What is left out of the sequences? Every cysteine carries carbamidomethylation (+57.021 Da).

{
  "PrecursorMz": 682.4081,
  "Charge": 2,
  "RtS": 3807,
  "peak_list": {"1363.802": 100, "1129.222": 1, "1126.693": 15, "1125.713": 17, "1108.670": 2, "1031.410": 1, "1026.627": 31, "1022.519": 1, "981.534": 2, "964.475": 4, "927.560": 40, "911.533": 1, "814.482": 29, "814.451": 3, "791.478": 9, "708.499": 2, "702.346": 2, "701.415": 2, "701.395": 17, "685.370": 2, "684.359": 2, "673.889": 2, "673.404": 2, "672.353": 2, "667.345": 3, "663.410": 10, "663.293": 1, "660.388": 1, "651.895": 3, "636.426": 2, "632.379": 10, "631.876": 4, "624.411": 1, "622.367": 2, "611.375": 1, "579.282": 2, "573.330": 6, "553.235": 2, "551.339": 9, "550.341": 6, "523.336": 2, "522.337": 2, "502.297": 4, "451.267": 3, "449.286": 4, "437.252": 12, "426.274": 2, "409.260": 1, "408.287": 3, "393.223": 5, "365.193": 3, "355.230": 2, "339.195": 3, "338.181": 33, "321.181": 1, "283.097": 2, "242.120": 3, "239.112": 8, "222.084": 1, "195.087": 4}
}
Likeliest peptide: THVVIIQAVLDR
Confidence: near certain
Lower-ranked matches: none in contention
Calculated mass: 1362.7983 Da
Precursor error: +2.4 ppm
Matched intensity: 76%
Backbone bonds with an ion: 8 of 11
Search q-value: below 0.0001
Residues the ladder does not order: V9-R12
Peak assignments:
y4: 502.297
y5 +A: 573.330
y6 +Q: 701.395
y7 +I: 814.482
y8 +I: 927.560
y9 +V: 1026.627
y10 +V: 1125.713
y11++ +H: 631.876
b2 +TH: 239.112
b3 +V: 338.181
b4 +V: 437.252
b5 +I: 550.341
b6 +I: 663.410
b7 +Q: 791.478
y6-NH3: 684.359
y10-NH3: 1108.670
a5: 522.337
prec-H2O++: 673.404
prec-NH3++: 673.889
prec: 1363.802
internal-IIQ: 355.230
internal-HVVI: 449.286

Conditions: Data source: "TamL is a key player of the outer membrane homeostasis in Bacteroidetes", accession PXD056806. The sample was taken from Flavobacterium johnsoniae. The sample: medium: CYE medium. The protease used was trypsin. The instrument in this experiment was timsTOF Pro.